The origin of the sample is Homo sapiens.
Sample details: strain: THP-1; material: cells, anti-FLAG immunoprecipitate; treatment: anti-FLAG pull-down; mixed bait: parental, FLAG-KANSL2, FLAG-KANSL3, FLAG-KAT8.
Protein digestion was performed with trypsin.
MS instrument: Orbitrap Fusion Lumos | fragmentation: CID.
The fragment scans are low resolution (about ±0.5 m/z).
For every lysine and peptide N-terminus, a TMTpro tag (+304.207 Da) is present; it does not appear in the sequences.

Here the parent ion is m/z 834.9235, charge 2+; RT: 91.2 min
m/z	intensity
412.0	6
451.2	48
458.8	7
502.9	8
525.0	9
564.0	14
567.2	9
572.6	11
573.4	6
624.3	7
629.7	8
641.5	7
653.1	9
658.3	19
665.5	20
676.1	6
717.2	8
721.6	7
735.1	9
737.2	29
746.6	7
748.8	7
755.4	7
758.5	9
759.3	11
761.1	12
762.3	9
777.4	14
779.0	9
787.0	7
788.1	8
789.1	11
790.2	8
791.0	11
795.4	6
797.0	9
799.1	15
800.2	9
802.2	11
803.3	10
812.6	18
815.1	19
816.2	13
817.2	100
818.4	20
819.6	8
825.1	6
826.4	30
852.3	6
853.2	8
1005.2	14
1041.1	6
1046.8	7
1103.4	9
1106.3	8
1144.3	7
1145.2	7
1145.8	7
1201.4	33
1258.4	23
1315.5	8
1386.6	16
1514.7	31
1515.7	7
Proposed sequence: FDSYPMVLGAQH
Est. probability: 0.98
Mods: only the fixed ones | Theoretical neutral mass: 1667.8302 Da | Explained intensity: 19% | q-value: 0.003 | Observed mass: 1667.832 Da | Cleavage: one end was not made by the enzyme | Residues the ladder does not order: F1-D2, S3-Y4, G9-H12
Ion assignments: b4 = 817.2, b4 13C = 818.4, b2 = 567.2, y5 = 525.0, y7 = 755.4, y6 = 624.3, y8 = 852.3, y4 = 412.0